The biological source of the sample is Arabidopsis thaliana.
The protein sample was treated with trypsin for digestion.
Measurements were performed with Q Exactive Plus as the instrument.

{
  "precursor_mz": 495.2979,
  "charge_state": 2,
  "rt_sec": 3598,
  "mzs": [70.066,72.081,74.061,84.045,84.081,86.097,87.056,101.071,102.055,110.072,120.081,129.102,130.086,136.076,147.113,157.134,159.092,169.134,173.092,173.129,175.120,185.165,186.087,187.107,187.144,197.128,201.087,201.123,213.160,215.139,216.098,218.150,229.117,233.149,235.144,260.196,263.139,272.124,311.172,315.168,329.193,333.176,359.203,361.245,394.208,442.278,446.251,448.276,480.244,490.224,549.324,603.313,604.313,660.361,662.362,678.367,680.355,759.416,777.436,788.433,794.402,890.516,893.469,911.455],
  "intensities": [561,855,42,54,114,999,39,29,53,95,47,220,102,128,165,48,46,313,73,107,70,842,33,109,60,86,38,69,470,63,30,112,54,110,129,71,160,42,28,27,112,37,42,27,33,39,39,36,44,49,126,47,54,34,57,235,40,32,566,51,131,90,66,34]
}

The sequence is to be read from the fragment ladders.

The precursor appears at m/z 495.2979 with charge 2+; its neutral mass is 988.581 Da.

In the y series, reading runs from the C-terminus and begins at water plus a proton (19.018):
y1 147.113: +128.095 = K
y2 260.196: +113.083 = L/I
y3 361.245: +101.049 = T
y4 448.276: +87.031 = S
y5 549.324: +101.048 = T
y6 678.367: +129.043 = E
y7 777.436: +99.069 = V
y8 890.516: +113.080 = L/I
What remains between the final y ion and the whole peptide (MH+)? 99.07 = V

The sequence assigned to this spectrum is VLVETSTLK, and its computed mass is 988.580 Da. Note that the steps do not separate L from I.

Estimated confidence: 99%
Annotated peaks: 147.113 -> y1 | 260.196 -> y2 | 361.245 -> y3 | 448.276 -> y4 | 549.324 -> y5 | 678.367 -> y6 | 777.436 -> y7 | 890.516 -> y8 | 213.160 -> b2 | 129.102 -> y1-H2O | 130.086 -> y1-NH3 | 660.361 -> y6-H2O | 185.165 -> a2 | 187.144 -> TL-CO internal | 197.128 -> TL-H2O internal | 201.123 -> VE-CO internal | 215.139 -> TL internal | 229.117 -> VE internal | 72.081 -> imm. V | 74.061 -> imm. T | 84.045 -> imm. E-H2O | 84.081 -> imm. K-NH3 | 86.097 -> imm. L/I | 102.055 -> imm. E